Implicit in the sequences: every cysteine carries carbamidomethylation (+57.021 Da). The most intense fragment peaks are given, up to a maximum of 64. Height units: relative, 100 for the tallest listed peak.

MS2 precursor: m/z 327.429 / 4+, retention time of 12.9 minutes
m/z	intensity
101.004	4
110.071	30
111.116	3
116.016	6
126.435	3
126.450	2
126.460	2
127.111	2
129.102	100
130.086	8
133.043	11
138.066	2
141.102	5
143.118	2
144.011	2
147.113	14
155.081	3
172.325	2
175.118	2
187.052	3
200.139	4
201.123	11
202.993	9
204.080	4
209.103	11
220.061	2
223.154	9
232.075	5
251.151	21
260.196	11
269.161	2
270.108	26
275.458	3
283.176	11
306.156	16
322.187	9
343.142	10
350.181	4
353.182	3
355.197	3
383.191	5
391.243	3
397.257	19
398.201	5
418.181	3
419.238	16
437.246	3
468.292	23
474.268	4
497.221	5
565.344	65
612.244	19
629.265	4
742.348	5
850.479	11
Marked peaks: {"H immonium": 110.07, "y1-H2O": 129.10, "y1-NH3": 130.09, "a1": 133.04, "y1": 147.11, "int(PG)": 155.08, "int(AK)": 200.14, "a2": 204.08, "int(AH)": 209.10, "int(HL-CO)": 223.15, "b2": 232.08, "int(HL)": 251.15, "y2": 260.20, "int(PGD)": 270.11, "y5++": 283.18, "int(PAH)": 306.16, "int(AHL)": 322.19, "b3-NH3": 343.14, "int(PGDL)": 383.19, "y3": 397.26, "int(KPGD)": 398.20, "int(LPAH)": 419.24, "y4": 468.29, "y9++": 474.27, "b5-NH3": 497.22, "y5": 565.34, "b6-NH3": 612.24, "b6": 629.27, "b7": 742.35, "y8": 850.48}
ID: CAKPGDLPAHLK, probability 0.99
Modified residues: only the fixed ones; Theoretical neutral mass: 1305.6863 Da; Matched intensity: 85%; Bonds covered: 9 of 11; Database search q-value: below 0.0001; Source protein: CMP/dCMP-type deaminase domain-containing protein (SMACR_02420, A0A8S8ZJE8); Residues: 85-96; Taxon: Sordaria macrospora; Measured neutral mass: 1305.687 Da

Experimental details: Derived from Sordaria macrospora. The sample: strain: R19027 (wild type); genotype: wild type; genome: PRJNA391581; material: mycelium; time: 7 days; medium: BMM liquid medium; method: trypsin digestion, pH 8. The sample was digested using trypsin.